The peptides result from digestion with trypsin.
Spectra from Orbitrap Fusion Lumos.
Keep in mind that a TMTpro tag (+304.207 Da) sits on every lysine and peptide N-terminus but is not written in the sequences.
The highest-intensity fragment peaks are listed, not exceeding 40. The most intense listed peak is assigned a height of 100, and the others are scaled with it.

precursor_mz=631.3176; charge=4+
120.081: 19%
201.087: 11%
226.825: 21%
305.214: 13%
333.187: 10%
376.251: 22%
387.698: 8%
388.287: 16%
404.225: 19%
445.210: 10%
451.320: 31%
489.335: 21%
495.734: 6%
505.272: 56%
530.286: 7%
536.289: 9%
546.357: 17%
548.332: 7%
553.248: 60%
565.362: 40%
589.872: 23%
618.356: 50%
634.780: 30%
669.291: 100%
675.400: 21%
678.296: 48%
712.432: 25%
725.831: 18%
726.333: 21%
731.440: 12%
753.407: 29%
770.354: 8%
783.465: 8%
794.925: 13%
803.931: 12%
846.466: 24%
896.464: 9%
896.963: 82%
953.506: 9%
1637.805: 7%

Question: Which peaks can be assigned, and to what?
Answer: [(120.081, "immonium F"), (201.087, "internal-AE"), (305.214, "tag ion"), (387.698, "b4++"), (445.210, "b5++"), (451.320, "y1+"), (495.734, "b6++"), (548.332, "y2-NH3+"), (553.248, "b7++"), (565.362, "y2+"), (634.780, "b8++"), (669.291, "b9-H2O++"), (678.296, "b9++"), (712.432, "y3+"), (725.831, "b10-H2O++"), (726.333, "b10-H2O++ isotope"), (770.354, "b11++"), (783.465, "y4+")]

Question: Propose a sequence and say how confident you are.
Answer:
  HM[Oxidation]NADTDYSIAEAAFNK - 99%

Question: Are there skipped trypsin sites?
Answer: Missed sites: 0.